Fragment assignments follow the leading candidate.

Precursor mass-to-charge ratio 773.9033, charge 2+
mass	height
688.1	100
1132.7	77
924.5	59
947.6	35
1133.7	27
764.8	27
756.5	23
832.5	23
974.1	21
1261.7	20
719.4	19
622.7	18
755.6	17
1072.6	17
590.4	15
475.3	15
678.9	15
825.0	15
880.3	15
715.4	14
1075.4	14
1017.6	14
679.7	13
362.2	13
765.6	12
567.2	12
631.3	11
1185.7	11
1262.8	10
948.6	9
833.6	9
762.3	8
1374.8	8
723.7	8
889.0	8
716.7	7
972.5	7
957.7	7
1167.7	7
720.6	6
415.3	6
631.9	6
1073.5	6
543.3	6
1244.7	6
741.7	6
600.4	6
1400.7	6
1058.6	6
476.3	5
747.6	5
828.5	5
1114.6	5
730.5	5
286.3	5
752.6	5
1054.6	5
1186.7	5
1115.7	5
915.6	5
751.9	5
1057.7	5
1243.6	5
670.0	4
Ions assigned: 362.2 [y3 +KSK] | 475.3 [y4 +I] | 590.4 [y5 +D] | 719.4 [y6 +E] | 832.5 [y7 +I] | 947.6 [y8 +D] | 1075.4 [y9 +Q] | 1132.7 [y10 +G] | 567.2 [y10++] | 1261.7 [y11 +E] | 631.3 [y11++] | 1374.8 [y12 +L] | 688.1 [y12++] | 286.3 [b3 +TAL] | 415.3 [b4 +E] | 600.4 [b6 +GQ] | 715.4 [b7 +D] | 828.5 [b8 +I] | 957.7 [b9 +E] | 1072.6 [b10 +D] | 1185.7 [b11 +I] | 1400.7 [b13 +KS] | 1057.7 [y9-H2O] | 1058.6 [y9-NH3] | 1114.6 [y10-H2O] | 1243.6 [y11-H2O] | 1244.7 [y11-NH3] | 678.9 [y12-H2O++] | 1054.6 [b10-H2O] | 1167.7 [b11-H2O] | 764.8 [p-H2O++] | 476.3 [y4 M+1] | 720.6 [y6 M+1] | 833.6 [y7 M+1] | 948.6 [y8 M+1] | 1073.5 [b10 M+1] | 1133.7 [y10 M+1] | 1186.7 [b11 M+1] | 1262.8 [y11 M+1]
Proposed sequence: TALEGQDIEDIKSK
Chance of being right: 0.99
Modified residues: none | Chemical formula: C65H111N17O26 | Theoretical neutral mass: 1545.7886 Da | Cleavages seen: 11 of 13 | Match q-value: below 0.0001 | From protein: Chaperone protein DnaK (dnaK, A6QHC3) | Location: 544-557 | Organism: Staphylococcus aureus

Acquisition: Sample species: Staphylococcus aureus subsp. aureus str. Newman. Recorded for this sample: strain: Newman; material: cells; medium: chemically defined medium without methionine; treatment: methionine addition after methionine deprivation; dose: 10 mM methionine; time: 240 min after methionine addition; method: Orbitrap Elite, label-free. Digestion protease: trypsin. Note that fragmentation was by CID. Fragments were measured at unit resolution, so match them within 0.5 m/z.